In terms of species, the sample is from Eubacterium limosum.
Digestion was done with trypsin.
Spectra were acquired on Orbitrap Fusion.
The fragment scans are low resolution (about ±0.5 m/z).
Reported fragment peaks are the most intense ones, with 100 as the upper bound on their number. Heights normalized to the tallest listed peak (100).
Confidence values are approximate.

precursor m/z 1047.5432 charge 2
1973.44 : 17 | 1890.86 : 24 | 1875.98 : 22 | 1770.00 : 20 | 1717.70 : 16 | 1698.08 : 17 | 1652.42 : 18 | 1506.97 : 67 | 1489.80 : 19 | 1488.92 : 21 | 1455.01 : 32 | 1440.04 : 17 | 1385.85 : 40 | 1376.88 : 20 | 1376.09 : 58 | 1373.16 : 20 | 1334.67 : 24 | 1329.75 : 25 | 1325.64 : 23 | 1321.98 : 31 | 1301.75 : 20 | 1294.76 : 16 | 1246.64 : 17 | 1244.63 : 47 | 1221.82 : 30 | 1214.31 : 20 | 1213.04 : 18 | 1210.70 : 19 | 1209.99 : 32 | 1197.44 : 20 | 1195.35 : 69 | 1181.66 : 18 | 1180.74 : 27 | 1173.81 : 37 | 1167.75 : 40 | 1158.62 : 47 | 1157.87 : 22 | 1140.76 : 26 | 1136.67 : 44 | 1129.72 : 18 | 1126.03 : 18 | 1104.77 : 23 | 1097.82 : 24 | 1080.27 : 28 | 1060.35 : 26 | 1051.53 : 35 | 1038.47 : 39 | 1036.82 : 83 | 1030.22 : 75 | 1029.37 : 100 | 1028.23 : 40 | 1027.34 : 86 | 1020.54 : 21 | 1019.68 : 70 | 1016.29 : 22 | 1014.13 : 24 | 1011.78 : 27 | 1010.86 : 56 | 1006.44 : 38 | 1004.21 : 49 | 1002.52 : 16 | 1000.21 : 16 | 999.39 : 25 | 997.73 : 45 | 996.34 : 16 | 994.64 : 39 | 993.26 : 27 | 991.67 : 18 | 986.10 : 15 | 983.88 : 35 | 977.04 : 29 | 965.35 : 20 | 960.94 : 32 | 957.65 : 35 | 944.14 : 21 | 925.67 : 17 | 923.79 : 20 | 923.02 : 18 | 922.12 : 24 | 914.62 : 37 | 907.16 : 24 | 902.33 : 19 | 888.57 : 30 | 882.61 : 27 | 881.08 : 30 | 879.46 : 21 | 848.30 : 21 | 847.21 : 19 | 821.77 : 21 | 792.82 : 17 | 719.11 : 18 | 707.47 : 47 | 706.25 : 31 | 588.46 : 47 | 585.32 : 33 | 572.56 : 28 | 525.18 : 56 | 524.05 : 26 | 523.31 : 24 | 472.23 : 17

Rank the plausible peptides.
VFDDEIYNALNLVGDVLGK (confidence 0.99)

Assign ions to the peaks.
y6 588.46, b7 882.61, y9 914.62, b8 996.34, precursor-H2O(2+) 1038.47, b10 1180.74, b10 M+1 1181.66, y12 1213.04, b11 1294.76, y13 1376.09, y14 1488.92, b13 1506.97, b17 1890.86

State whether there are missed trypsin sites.
Zero missed sites.

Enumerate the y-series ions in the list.
y6, y9, y12, y13 and y14.

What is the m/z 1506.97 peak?
The peak at m/z 1506.97 is assigned to b13, which represents the first 13 residues (VFDDEIYNALNLV), charge 1+.